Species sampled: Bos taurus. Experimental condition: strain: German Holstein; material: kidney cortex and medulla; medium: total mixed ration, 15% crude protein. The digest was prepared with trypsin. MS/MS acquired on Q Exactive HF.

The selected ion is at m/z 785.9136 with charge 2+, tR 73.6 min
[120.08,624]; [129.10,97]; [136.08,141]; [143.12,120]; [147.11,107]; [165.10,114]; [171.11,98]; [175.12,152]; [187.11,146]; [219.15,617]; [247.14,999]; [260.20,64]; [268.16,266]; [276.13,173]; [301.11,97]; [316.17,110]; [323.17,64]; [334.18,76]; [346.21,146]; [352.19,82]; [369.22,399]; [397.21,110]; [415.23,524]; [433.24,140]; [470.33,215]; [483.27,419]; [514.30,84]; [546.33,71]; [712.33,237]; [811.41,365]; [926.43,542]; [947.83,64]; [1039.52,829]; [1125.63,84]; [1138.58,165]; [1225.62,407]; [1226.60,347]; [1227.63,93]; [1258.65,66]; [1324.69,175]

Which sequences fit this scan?
VFVSVLDVNDNPPR (confident, 99%)

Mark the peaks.
247.14 b2; 1039.52 y9; 120.08 immonium F; 219.15 a2; 926.43 y8; 415.23 b4-H2O; 483.27 y4; 1225.62 y11; 369.22 y3; 811.41 y7; 712.33 y6; 1324.69 y12; 1138.58 y10; 175.12 y1; 346.21 b3; 187.11 int. VS; 433.24 b4; 316.17 int. FVS-H2O; 397.21 y7-H2O²⁺; 514.30 b5-H2O; 352.19 y3-NH3; 334.18 int. FVS

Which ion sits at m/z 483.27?
m/z 483.27 is y4: the last 4 residues (NPPR), charge 1+.